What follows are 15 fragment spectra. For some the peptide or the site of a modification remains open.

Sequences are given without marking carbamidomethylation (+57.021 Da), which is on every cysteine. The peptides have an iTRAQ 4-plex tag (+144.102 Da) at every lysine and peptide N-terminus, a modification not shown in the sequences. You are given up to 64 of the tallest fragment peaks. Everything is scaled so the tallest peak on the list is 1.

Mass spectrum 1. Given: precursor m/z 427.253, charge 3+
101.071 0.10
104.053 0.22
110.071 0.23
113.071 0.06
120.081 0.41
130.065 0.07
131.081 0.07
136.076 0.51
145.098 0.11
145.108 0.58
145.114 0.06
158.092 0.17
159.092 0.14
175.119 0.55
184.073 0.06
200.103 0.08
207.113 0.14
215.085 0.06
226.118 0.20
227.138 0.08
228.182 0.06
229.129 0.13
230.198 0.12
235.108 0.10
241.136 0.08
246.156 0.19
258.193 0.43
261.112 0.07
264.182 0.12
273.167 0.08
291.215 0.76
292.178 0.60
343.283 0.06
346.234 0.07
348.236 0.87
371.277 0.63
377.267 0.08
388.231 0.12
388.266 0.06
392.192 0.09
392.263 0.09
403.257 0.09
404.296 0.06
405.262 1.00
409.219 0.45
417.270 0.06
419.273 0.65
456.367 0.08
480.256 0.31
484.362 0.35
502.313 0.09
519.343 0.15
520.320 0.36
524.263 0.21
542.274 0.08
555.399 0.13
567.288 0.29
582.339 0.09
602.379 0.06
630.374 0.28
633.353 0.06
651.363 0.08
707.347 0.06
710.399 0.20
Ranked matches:
* LIIAGTSAYAR - 99%
Peak assignments:
136.076: Imm-Y
145.108: cleaved tag
158.092: y1-NH3
175.119: y1
229.129: y2-NH3
230.198: a1
246.156: y2
258.193: b1
343.283: a2
371.277: b2
392.192: y3-NH3
409.219: y3
456.367: a3
480.256: y4
484.362: b3
555.399: b4
567.288: y5
707.347: y7-H2O

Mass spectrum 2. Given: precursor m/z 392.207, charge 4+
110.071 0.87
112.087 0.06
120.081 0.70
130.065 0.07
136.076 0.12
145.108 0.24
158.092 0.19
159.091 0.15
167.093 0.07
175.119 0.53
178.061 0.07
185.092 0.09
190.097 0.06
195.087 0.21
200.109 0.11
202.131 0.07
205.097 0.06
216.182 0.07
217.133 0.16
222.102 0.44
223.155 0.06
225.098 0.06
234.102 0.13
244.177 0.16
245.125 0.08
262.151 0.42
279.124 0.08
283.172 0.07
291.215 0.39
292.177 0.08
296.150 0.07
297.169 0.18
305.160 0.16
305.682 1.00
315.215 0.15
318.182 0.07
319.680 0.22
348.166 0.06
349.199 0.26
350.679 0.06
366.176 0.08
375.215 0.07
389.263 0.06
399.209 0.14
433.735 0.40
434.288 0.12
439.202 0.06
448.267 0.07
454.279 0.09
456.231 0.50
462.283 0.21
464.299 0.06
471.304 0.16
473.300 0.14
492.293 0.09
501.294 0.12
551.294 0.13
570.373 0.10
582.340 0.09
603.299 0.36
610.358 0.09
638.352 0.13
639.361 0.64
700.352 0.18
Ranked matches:
* VAWHIDPFGHSR - 99%
Peak assignments:
110.071: Imm-H
112.087: Imm-R-NH3
120.081: Imm-F
145.108: cleaved tag
158.092: y1-NH3
159.091: Imm-W
167.093: internal-GH-CO
175.119: y1
195.087: internal-GH
200.109: y3++
205.097: internal-FG
216.182: a1
225.098: internal-HS
244.177: b1
245.125: y2-NH3
262.151: y2
315.215: b2
319.680: b4++
350.679: y6++
366.176: internal-HID
399.209: y3
433.735: b6++
439.202: y4-NH3
456.231: y4
473.300: a3
501.294: b3
603.299: y5
610.358: a4
638.352: b4
700.352: y6

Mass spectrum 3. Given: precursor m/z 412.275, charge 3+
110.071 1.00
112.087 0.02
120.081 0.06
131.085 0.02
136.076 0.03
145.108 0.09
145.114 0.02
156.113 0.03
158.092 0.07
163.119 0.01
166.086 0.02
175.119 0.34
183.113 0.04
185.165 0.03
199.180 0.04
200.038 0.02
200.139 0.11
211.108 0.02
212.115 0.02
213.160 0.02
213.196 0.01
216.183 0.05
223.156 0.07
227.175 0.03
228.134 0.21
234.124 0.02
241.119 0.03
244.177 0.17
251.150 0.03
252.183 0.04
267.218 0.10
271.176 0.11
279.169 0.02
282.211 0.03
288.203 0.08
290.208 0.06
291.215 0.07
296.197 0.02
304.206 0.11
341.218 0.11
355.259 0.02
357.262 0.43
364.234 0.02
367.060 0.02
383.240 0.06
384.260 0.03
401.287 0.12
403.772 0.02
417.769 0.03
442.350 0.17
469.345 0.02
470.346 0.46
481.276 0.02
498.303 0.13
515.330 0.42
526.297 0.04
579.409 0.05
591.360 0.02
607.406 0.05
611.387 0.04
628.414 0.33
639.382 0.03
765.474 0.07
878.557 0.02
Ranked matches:
* VLLHLNLLR - 99%
Peak assignments:
110.071: Imm-H
112.087: Imm-R-NH3
145.108: cleaved tag
158.092: y1-NH3
175.119: y1
199.180: internal-LL-CO
200.139: internal-LN-CO
216.183: a1
223.156: internal-LH-CO
227.175: internal-LL
228.134: internal-LN
244.177: b1
251.150: internal-LH
271.176: y2-NH3
288.203: y2
304.206: b4++
341.218: internal-LNL
357.262: b2
364.234: internal-LLH
383.240: y6++
384.260: y3-NH3
401.287: y3
417.769: b6++
442.350: a3
470.346: b3
498.303: y4-NH3
515.330: y4
579.409: a4
607.406: b4
611.387: y5-NH3
628.414: y5
765.474: y6
878.557: y7

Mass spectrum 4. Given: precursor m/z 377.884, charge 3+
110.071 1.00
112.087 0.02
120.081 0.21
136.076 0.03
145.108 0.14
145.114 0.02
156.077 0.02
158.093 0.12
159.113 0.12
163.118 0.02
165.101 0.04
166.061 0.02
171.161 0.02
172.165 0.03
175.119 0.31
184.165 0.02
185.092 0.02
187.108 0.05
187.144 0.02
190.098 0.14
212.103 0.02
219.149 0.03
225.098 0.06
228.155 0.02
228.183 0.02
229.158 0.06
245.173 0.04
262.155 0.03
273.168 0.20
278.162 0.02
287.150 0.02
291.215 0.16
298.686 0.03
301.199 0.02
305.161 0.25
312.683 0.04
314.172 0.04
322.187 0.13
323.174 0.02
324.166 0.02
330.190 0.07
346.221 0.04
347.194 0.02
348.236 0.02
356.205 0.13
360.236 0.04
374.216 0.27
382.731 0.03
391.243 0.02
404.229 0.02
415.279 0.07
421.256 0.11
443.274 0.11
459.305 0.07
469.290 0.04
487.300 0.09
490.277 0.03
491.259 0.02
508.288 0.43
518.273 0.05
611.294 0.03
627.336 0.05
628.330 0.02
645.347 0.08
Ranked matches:
* QTIHSVFR - 99%
Peak assignments:
110.071: Imm-H
112.087: Imm-R-NH3
120.081: Imm-F
145.108: cleaved tag
158.093: y1-NH3
159.113: internal-SV-CO
175.119: y1
187.108: internal-SV
225.098: internal-HS
245.173: a1
273.168: b1
305.161: y2-NH3
312.683: b4++
314.172: y5-H2O++
322.187: y2
323.174: y5++
324.166: internal-HSV
346.221: a2
347.194: b5-H2O++
374.216: b2
404.229: y3-NH3
421.256: y3
459.305: a3
469.290: b3-H2O
487.300: b3
490.277: y4-H2O
491.259: y4-NH3
508.288: y4
627.336: y5-H2O
645.347: y5

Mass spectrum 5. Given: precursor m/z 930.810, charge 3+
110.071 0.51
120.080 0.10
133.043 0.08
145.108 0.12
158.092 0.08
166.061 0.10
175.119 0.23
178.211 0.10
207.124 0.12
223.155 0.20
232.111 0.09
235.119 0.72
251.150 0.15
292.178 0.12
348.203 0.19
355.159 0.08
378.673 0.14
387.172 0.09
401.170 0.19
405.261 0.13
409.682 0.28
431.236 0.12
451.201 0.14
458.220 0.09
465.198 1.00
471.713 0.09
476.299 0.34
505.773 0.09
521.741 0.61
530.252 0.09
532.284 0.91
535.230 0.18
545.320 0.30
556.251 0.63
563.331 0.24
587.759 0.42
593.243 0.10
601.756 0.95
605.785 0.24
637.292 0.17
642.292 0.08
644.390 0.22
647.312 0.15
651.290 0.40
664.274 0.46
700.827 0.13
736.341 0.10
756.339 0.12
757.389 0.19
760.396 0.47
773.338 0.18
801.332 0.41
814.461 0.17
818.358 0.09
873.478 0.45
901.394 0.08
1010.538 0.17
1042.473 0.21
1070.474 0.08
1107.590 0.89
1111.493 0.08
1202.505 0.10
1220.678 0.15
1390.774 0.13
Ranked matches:
* TCEEHQLCVVAVLPHILDTGAAGR - 99%
Peak assignments:
110.071: Imm-H
133.043: Imm-C(cam)
145.108: cleaved tag
158.092: y1-NH3
175.119: y1
207.124: internal-PH-CO
223.155: internal-HI-CO
235.119: internal-PH
251.150: internal-HI
348.203: internal-LPH
401.170: b5++
431.236: y5
465.198: b6++
505.773: y10++
521.741: b7++
532.284: y6
535.230: b3
593.243: b8-NH3++
601.756: b8++
647.312: y7
651.290: b9++
664.274: b4
700.827: b10++
736.341: b11++
760.396: y8
773.338: a5
801.332: b5
873.478: y9
1010.538: y10
1042.473: b7
1107.590: y11
1202.505: b8
1220.678: y12
1390.774: y14

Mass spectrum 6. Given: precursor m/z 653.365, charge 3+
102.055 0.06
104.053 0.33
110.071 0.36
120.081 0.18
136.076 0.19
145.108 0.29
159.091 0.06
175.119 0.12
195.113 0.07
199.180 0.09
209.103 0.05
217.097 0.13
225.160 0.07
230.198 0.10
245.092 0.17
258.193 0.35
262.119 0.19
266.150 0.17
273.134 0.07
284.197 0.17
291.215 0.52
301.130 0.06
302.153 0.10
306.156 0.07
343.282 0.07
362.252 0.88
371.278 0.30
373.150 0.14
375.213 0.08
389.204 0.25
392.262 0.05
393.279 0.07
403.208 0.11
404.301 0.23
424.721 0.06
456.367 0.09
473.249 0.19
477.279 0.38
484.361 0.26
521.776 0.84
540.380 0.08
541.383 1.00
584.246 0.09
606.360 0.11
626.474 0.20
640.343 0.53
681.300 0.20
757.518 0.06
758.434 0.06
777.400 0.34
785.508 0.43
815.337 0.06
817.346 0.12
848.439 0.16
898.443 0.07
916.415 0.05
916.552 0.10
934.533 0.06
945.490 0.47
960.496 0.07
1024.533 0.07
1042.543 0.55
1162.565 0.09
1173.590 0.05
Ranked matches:
* LILGLMMPPAHYDAK - 99%
Peak assignments:
104.053: Imm-M
110.071: Imm-H
136.076: Imm-Y
145.108: cleaved tag
195.113: internal-PP
209.103: internal-AH
230.198: a1
258.193: b1
266.150: internal-PPA
273.134: internal-HY-CO
284.197: internal-ILG
291.215: y1
301.130: internal-HY
302.153: internal-GLM
306.156: internal-PAH
343.282: a2
362.252: y2
371.278: b2
389.204: y5++
403.208: internal-PPAH
424.721: y6++
456.367: a3
473.249: y7++
477.279: y3
484.361: b3
521.776: y8++
541.383: b4
584.246: internal-PAHYD
640.343: y4
681.300: internal-PPAHYD
757.518: a6
777.400: y5
785.508: b6
848.439: y6
916.552: b7
945.490: y7
1024.533: y8-H2O
1042.543: y8
1173.590: y9

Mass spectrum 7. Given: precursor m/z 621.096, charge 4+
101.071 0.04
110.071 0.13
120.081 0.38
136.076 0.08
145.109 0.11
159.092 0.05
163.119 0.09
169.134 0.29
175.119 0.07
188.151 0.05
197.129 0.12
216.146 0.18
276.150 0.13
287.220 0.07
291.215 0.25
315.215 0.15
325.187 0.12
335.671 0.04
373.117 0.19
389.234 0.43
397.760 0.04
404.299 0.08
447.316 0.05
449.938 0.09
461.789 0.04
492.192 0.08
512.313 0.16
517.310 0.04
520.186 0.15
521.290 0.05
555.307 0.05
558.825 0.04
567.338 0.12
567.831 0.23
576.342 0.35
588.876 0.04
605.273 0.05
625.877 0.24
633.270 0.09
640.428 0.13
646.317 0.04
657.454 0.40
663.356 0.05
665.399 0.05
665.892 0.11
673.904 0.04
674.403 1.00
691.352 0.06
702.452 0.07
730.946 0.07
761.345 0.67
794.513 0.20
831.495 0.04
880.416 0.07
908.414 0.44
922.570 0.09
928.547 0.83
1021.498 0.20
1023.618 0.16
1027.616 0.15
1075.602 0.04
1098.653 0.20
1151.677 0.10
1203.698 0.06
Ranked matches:
* MIPCDFLIPVQTQHPIRK - 99%
Peak assignments:
101.071: Imm-Q
110.071: Imm-H
120.081: Imm-F
145.109: cleaved tag
169.134: internal-PV-CO
197.129: internal-PV
276.150: b1
291.215: y1
325.187: internal-PVQ
373.117: internal-PCD
389.234: b2
397.760: y5++
447.316: y2
449.938: y10+++
461.789: y6++
512.313: y7++
520.186: internal-PCDF
567.338: y8-H2O++
567.831: y8-NH3++
576.342: y8++
625.877: y9++
633.270: internal-PCDFL
640.428: y4-NH3
646.317: b4
657.454: y4
665.399: y10-H2O++
665.892: y10-NH3++
674.403: y10++
691.352: internal-PVQTQH
730.946: y11++
761.345: b5
794.513: y5
880.416: a6
908.414: b6
922.570: y6
1021.498: b7
1023.618: y7
1151.677: y8

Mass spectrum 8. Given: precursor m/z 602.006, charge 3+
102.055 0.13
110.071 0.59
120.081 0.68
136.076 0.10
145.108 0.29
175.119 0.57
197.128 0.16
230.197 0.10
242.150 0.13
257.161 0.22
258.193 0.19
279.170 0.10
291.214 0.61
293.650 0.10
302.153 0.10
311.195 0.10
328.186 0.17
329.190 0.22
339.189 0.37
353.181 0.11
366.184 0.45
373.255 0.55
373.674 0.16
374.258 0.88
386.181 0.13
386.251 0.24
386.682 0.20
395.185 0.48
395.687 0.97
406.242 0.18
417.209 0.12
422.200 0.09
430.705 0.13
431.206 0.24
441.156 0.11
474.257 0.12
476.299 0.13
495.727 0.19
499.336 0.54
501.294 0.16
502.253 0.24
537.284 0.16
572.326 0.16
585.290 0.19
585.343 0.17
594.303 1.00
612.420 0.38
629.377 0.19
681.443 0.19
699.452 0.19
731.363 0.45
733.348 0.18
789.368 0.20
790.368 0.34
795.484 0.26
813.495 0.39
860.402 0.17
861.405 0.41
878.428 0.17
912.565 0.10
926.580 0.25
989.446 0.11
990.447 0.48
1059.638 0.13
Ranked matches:
* LQLLSNLFHGMDK - 99%
Peak assignments:
110.071: Imm-H
120.081: Imm-F
145.108: cleaved tag
230.197: a1
242.150: internal-QL
258.193: b1
291.214: y1
366.184: y5++
386.251: b2
406.242: y2
431.206: y6-NH3++
441.156: internal-HGMD
499.336: b3
537.284: y3
594.303: y4
612.420: b4
681.443: b5-H2O
699.452: b5
731.363: y5
795.484: b6-H2O
813.495: b6
861.405: y6-NH3
878.428: y6
926.580: b7

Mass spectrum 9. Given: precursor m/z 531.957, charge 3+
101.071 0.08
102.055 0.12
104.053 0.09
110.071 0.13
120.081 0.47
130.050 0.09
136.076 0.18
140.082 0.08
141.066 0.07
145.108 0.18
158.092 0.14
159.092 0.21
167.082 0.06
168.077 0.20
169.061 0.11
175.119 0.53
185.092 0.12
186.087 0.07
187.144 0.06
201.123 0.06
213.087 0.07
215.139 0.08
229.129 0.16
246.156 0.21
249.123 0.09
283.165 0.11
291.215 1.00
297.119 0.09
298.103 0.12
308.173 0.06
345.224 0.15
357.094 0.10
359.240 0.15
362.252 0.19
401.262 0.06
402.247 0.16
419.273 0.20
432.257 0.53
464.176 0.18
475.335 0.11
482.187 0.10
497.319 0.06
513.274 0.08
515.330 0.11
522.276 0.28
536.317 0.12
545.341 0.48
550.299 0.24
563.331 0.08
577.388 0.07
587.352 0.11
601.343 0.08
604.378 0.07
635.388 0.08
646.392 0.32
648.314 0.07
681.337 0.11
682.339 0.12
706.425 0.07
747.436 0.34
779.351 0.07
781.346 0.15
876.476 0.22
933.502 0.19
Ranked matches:
* SYSPSDLIELVAR - 90%
Peak assignments:
102.055: Imm-E
136.076: Imm-Y
145.108: cleaved tag
158.092: y1-NH3
175.119: y1
229.129: y2-NH3
246.156: y2
345.224: y3
587.352: y5
648.314: b5-H2O
781.346: b6

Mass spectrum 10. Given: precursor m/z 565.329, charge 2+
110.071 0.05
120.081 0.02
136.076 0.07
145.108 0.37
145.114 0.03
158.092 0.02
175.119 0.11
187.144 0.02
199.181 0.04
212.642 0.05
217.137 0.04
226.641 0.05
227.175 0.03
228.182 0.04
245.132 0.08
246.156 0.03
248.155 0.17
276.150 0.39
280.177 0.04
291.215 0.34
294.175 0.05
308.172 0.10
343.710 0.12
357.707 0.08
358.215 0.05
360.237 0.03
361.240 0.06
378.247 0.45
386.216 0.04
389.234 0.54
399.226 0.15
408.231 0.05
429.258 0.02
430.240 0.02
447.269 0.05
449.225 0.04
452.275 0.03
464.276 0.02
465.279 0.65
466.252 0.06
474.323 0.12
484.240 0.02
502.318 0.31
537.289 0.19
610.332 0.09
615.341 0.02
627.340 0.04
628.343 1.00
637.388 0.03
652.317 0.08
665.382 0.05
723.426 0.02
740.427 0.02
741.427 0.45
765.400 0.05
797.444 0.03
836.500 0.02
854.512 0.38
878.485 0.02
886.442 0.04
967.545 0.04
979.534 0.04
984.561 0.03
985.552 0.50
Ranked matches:
* MLIYSSK - 98%
Peak assignments:
136.076: Imm-Y
145.108: cleaved tag
199.181: internal-LI-CO
227.175: internal-LI
248.155: a1
276.150: b1
291.215: y1
360.237: y2-H2O
361.240: a2
378.247: y2
389.234: b2
447.269: y3-H2O
465.279: y3
474.323: a3
502.318: b3
610.332: y4-H2O
628.343: y4
637.388: a4
665.382: b4
741.427: y5
836.500: y6-H2O
854.512: y6

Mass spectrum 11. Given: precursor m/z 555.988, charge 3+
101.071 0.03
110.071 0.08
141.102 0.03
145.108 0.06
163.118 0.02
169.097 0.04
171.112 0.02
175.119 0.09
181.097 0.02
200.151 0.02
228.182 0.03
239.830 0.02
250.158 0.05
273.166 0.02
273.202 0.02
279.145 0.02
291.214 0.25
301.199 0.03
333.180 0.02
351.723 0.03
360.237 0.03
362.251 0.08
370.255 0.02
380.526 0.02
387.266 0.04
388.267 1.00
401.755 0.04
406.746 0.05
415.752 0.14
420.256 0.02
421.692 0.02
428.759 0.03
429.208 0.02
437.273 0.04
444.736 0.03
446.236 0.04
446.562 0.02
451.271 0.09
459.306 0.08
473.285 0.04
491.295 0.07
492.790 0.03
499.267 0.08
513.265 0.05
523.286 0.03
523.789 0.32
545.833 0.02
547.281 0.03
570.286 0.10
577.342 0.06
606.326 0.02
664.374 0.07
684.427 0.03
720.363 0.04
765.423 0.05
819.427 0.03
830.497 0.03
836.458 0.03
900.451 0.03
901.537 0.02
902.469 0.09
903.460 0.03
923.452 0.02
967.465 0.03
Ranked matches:
* KTPSQATSSQAK - 99%
Peak assignments:
101.071: Imm-Q
145.108: cleaved tag
273.202: y1-H2O
291.214: y1
351.723: b4++
362.251: y2
406.746: b5-H2O++
415.752: b5++
451.271: b6++
473.285: y3-NH3
492.790: b7-H2O++
577.342: y4
664.374: y5
684.427: b4-H2O
765.423: y6
819.427: y7-NH3
830.497: b5
836.458: y7
901.537: b6

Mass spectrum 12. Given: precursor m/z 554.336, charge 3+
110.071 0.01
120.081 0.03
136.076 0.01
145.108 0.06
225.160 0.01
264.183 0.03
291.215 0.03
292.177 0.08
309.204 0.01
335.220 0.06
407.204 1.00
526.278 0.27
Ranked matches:
* DLTPVMPVIFIK - 60%
Peak assignments:
120.081: Imm-F
145.108: cleaved tag
291.215: y1

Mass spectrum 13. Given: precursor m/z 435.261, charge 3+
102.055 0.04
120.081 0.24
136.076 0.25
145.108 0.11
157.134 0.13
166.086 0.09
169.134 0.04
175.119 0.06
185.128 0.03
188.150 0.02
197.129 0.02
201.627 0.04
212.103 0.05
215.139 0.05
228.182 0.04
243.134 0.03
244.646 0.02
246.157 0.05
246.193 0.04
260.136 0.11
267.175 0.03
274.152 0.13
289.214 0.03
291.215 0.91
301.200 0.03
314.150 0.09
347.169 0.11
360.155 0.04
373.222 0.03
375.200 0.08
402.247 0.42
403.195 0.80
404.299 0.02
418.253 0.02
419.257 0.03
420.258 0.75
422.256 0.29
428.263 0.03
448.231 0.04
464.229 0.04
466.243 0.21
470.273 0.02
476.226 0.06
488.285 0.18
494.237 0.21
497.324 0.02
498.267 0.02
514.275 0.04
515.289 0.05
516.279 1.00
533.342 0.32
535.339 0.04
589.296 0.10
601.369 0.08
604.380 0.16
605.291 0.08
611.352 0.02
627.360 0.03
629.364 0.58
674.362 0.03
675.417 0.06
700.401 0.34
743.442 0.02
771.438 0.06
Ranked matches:
* EEILAALEK - 99%
Peak assignments:
102.055: Imm-E
145.108: cleaved tag
157.134: internal-LA-CO
185.128: internal-LA
201.627: y2-H2O++
215.139: internal-EI-CO
243.134: internal-EI
246.157: a1
267.175: y3++
274.152: b1
291.215: y1
301.200: y7+++
375.200: a2
402.247: y2-H2O
403.195: b2
420.258: y2
488.285: a3
498.267: b3-H2O
516.279: b3
533.342: y3
601.369: a4
604.380: y4
611.352: b4-H2O
629.364: b4
675.417: y5
700.401: b5
743.442: a6
771.438: b6

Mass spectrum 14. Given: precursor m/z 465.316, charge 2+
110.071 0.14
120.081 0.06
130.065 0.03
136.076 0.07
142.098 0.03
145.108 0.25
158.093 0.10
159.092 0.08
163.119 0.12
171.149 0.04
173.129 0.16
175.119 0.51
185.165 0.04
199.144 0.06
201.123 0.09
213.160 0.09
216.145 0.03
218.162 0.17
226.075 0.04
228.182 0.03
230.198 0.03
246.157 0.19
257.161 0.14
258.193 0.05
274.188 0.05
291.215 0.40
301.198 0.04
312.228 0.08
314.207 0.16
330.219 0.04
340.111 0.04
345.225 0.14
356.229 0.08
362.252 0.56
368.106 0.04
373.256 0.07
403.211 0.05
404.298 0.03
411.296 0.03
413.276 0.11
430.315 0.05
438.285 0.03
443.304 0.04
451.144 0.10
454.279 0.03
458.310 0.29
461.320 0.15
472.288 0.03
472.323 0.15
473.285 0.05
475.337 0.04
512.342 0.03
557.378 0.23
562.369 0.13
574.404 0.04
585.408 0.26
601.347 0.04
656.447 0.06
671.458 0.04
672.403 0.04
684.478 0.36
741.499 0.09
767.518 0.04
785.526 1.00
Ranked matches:
* TVLVVVR - 99%
Peak assignments:
145.108: cleaved tag
158.093: y1-NH3
175.119: y1
218.162: a1
246.157: b1
257.161: y2-NH3
274.188: y2
312.228: internal-VLV
345.225: b2
356.229: y3-NH3
373.256: y3
411.296: internal-VLVV
430.315: a3
458.310: b3
472.323: y4
557.378: b4
585.408: y5
656.447: b5
684.478: y6

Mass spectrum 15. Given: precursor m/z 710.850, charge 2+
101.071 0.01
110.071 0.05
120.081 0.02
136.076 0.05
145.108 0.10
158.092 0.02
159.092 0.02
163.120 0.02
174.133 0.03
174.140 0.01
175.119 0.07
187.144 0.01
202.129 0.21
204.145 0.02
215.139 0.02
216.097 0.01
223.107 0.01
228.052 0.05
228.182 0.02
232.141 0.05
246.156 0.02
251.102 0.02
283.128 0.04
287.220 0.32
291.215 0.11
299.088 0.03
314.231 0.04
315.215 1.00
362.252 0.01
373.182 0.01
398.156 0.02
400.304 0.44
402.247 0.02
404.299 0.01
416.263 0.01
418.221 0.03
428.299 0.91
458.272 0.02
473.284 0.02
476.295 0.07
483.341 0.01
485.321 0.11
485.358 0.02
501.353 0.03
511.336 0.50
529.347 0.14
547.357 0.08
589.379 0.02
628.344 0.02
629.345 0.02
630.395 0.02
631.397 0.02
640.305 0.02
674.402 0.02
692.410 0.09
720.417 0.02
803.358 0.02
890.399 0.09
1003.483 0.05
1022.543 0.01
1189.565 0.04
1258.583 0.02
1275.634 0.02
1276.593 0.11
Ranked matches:
* SWLSYSYQSR - 90%
Peak assignments:
101.071: Imm-Q
136.076: Imm-Y
145.108: cleaved tag
158.092: y1-NH3
159.092: Imm-W
175.119: y1
204.145: a1
232.141: b1
373.182: y3-NH3
418.221: b2
640.305: y5
890.399: y7
1003.483: y8
1189.565: y9

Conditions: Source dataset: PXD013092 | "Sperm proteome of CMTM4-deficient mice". Organism of origin: Mus musculus. Pooled sperm proteins reduced with DTT, alkylated with iodoacetamide, trypsin digested overnight, iTRAQ labelled; analysed on a Q Exactive. Experimental condition: material: sperm; itraq mix: Cmtm4 knockout and wild type. The sample was digested using trypsin. The spectra were recorded on Q Exactive.